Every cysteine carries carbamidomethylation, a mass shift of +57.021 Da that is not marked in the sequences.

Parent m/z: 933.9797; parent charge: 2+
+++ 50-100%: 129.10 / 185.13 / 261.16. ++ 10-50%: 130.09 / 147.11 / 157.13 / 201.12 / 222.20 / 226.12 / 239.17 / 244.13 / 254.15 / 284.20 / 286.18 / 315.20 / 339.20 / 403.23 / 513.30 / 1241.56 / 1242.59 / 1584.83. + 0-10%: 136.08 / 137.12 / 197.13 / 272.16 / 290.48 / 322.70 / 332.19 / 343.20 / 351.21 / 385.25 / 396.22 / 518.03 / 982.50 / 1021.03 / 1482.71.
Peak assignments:
129.10 → y1-H2O
130.09 → y1-NH3
147.11 → y1
157.13 → a2
185.13 → b2
201.12 → int VT
244.13 → y2-NH3
254.15 → int AVT-H2O
261.16 → y2
272.16 → int AVT
284.20 → b3
332.19 → y3
343.20 → int AVTA
385.25 → b4
403.23 → y4
513.30 → b6
982.50 → y9
1241.56 → y12
1482.71 → y15
ID: LAVTAGIGSDHVDLDAANK (prob. 99%)
Share of listed intensity explained: 71% | Source protein: Formate dehydrogenase (SMACR_02657, A0A8S9A2M9) | Organism: Sordaria macrospora | Precursor neutral mass: 1865.945 Da | Order taken from the database: L1-A2, A5-G6, G8-D10, H11-D15

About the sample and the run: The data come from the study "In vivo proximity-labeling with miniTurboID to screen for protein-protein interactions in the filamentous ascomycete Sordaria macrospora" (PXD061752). The specimen is from Sordaria macrospora. Sample conditions: material: mycelium, biotin affinity-enriched proteins; medium: Biomalt maize medium. The enzyme used for digestion was trypsin. Data were collected on Q Exactive HF. The software merged each recognised isotope cluster into one peak at charge 1.